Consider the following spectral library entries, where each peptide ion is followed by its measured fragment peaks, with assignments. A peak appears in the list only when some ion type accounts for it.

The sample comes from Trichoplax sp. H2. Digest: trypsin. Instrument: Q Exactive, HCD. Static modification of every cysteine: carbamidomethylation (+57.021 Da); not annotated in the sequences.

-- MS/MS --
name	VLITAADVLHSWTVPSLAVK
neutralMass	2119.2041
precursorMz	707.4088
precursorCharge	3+
185.164 1000 "a2", 213.159 822 "b2", 614.382 520 "y6", 897.986 298 "y17 2+", 954.529 249 "y18 2+", 1087.608 200 "y10", 147.112 197 "y1", 215.138 181 "int. IT",
1224.669 173 "y11", 246.180 118 "y2", 847.461 118 "y16 2+", 369.212 114 "int. PSLA", 612.837 109 "y11 2+", 317.217 104 "y3", 1000.580 102 "y9", 187.143 93 "int. IT-CO",
197.127 92 "int. VP", 814.500 72 "y8", 159.091 67 "imm W"
P(correct): 99%

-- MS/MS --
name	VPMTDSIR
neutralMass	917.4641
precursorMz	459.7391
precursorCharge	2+
70.066 1000 "imm P", 86.097 843 "imm L/I", 410.204 840 "y7 2+", 72.081 685 "imm V", 201.105 384 "int. PM-CO", 591.308 381 "y5", 169.133 210 "a2", 229.100 197 "int. PM",
175.119 189 "y1", 401.201 170 "y7-H2O 2+", 722.344 162 "y6", 375.234 122 "y3", 197.128 120 "b2", 104.053 65 "imm M", 490.260 48 "y4"
P(correct): 99%

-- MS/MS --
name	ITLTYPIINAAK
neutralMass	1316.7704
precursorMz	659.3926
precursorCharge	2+
726.449 1000 "y7", 215.138 850 "b2", 187.144 829 "a2", 136.076 667 "imm Y", 197.128 597 "b2-H2O", 889.516 405 "y8", 990.560 393 "y9", 129.102 372 "y1-H2O",
147.113 312 "y1", 310.211 309 "b3-H2O", 298.175 236 "int. TLT-H2O", 201.122 235 "y2-NH3", 411.259 227 "b4-H2O", 445.261 207 "y8 2+", 130.086 198 "y1-NH3", 403.230 184 "y4",
516.313 167 "y5", 211.143 153 "int. PI", 1103.635 140 "y10", 316.185 121 "int. TLT", 183.149 120 "int. PI-CO", 509.305 73 "int. PIINA", 228.134 69 "int. IN"
P(correct): 99%